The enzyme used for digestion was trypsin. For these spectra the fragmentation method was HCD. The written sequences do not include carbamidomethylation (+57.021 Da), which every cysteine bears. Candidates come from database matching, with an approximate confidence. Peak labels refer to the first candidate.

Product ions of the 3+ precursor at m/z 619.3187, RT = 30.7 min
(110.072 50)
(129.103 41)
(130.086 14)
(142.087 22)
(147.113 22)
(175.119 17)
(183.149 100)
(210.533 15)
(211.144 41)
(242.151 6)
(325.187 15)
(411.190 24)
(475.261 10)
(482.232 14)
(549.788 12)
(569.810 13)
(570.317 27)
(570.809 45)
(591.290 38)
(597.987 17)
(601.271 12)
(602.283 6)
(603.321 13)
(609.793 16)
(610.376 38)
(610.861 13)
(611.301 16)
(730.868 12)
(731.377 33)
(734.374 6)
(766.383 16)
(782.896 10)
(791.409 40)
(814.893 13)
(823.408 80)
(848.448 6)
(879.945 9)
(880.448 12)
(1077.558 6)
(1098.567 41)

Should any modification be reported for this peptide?
Yes, modified as follows: oxidation on M6.

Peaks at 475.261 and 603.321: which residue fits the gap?
Observed difference: 128.060. Matching residue: glutamine (Q). Residue mass: 128.059.

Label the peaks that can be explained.
175.119 [y1], 475.261 [y4], 603.321 [y5], 731.377 [y6], 1098.567 [y10], 549.788 [y10++], 730.868 [y13++], 766.383 [y14++], 823.408 [y15++], 879.945 [y16++], 211.144 [b2], 325.187 [b3], 791.409 [y15-CH4SO++], 814.893 [y15-NH3++], 183.149 [a2], 597.987 [prec-CH4SO+++], 880.448 [y16++ isotope]

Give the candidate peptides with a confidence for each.
1. PINASM[Oxidation]KPGNVQQSVNR, high, 99%